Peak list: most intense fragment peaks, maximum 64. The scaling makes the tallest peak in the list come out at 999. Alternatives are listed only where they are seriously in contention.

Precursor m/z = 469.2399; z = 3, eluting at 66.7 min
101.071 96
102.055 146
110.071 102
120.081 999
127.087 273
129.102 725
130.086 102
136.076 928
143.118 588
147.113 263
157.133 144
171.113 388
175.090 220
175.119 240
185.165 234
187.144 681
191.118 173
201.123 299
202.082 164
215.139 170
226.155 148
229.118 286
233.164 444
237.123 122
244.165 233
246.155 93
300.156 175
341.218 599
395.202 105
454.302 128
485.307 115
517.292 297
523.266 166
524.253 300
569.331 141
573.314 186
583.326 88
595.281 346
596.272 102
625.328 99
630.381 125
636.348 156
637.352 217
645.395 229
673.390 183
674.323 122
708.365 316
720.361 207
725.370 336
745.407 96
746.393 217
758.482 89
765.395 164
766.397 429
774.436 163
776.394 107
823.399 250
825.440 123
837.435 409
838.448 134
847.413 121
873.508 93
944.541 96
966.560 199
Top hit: AMDKDLYDLPPK
Match probability: 0.99
Other candidates: none close
Formula: C63H100N14O20S
Calculated monoisotopic mass: 1404.6959 Da
Cleavages seen: 6 of 11
Observed mass: 1404.698 Da
Order not fixed by the main ion series: A1-L6
Identified fragments: y1+ +K (147.113) | y2+ +P (244.165) | y3+ +P (341.218) | y3++ (171.113) | y4+ +L (454.302) | y5+ +D (569.331) | b6+ (674.323) | y1-H2O+ (129.102) | y1-NH3+ (130.086) | y2-H2O+ (226.155) | a2+ (175.090) | Y immonium (136.076)

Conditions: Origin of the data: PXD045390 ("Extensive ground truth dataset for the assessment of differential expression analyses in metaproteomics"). Digestion enzyme: trypsin. Instrument used: Orbitrap Exploris 480. Fragmentation used: HCD.